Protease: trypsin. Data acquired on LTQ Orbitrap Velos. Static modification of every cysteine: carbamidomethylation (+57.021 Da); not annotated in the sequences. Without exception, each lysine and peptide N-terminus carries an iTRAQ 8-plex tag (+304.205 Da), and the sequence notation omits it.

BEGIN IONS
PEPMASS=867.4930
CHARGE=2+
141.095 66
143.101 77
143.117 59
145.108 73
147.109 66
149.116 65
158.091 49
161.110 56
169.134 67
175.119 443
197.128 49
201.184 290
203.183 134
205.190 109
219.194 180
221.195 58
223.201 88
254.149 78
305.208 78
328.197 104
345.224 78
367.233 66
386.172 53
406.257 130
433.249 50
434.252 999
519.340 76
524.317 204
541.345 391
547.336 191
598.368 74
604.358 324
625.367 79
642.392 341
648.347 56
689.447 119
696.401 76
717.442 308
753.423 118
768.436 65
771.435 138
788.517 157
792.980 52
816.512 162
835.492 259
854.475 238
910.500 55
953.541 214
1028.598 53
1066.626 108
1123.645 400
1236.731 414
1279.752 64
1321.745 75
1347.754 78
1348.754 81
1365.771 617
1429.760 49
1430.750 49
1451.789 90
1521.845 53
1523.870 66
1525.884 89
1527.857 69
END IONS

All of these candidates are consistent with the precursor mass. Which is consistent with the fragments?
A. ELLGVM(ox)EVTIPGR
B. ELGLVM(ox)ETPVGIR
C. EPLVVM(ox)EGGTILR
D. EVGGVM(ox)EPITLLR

ELGLVM(ox)ETPVGIR, option B. Matched b and y ions by option: 7 for A, 10 for B, 2 for C and 2 for D.

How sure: 99%
Annotation:
m/z 158.091: y1-17
m/z 169.134: int. PV-28
m/z 175.119: y1
m/z 197.128: int. PV
m/z 254.149: int. PVG
m/z 328.197: y3-17
m/z 345.224: y3
m/z 367.233: int. PVGI
m/z 406.257: a1
m/z 434.252: b1
m/z 519.340: a2
m/z 524.317: y5-17
m/z 541.345: y5
m/z 547.336: b2
m/z 604.358: b3
m/z 625.367: y6-17
m/z 642.392: y6
m/z 689.447: a4
m/z 717.442: b4
m/z 753.423: y7-18
m/z 771.435: y7
m/z 788.517: a5
m/z 816.512: b5
m/z 835.492: precursor-64^2+
m/z 854.475: y8-64
m/z 953.541: y9-64
m/z 1028.598: b7-64
m/z 1066.626: y10-64
m/z 1123.645: y11-64
m/z 1236.731: y12-64